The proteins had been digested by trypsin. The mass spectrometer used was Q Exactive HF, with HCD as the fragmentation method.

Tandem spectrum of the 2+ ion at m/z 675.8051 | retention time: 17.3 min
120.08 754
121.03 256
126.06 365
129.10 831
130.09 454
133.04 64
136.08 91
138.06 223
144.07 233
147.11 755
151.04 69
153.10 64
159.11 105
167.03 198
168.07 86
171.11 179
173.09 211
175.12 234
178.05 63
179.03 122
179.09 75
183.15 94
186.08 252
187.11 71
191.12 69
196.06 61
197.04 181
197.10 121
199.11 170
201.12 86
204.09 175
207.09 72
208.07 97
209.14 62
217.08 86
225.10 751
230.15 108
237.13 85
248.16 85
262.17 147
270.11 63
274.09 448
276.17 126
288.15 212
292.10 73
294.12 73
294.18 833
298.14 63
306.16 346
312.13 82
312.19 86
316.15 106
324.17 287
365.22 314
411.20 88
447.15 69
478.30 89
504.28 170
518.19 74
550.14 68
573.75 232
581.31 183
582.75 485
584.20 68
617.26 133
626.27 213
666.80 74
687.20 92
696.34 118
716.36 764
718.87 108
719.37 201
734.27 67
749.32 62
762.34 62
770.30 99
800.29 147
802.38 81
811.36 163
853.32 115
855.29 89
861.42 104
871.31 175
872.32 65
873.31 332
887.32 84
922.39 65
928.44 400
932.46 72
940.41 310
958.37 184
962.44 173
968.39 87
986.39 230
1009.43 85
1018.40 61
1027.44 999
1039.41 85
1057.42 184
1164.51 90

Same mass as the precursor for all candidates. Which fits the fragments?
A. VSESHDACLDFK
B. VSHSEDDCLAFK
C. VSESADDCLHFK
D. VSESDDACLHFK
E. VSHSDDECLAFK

B, sequence VSHSEDDCLAFK. Compare the matched b and y ions: 10 for A, 19 for B, 8 for C, 8 for D and 17 for E.

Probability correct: 99%
Peak assignments: 147.11 = y_1; 294.18 = y_2; 365.22 = y_3; 478.30 = y_4; 581.31 = y_5; 696.34 = y_6; 811.36 = y_7; 940.41 = y_8; 1027.44 = y_9; 1164.51 = y_10; 582.75 = y_10 2+; 626.27 = y_11 2+; 187.11 = b_2; 324.17 = b_3; 411.20 = b_4; 770.30 = b_7; 873.31 = b_8; 986.39 = b_9; 1057.42 = b_10; 129.10 = y_1-H2O; 130.09 = y_1-NH3; 922.39 = y_8-H2O; 1009.43 = y_9-H2O; 573.75 = y_10-H2O 2+; 617.26 = y_11-H2O 2+; 306.16 = b_3-H2O; 855.29 = b_8-H2O; 968.39 = b_9-H2O; 1039.41 = b_10-H2O; 159.11 = a_2; 666.80 = precursor-H2O 2+; 197.10 = internal SH-CO; 207.09 = internal SH-H2O; 217.08 = internal SE; 225.10 = internal SH; 294.12 = internal SHS-H2O; 312.13 = internal SHS; 120.08 = imm. F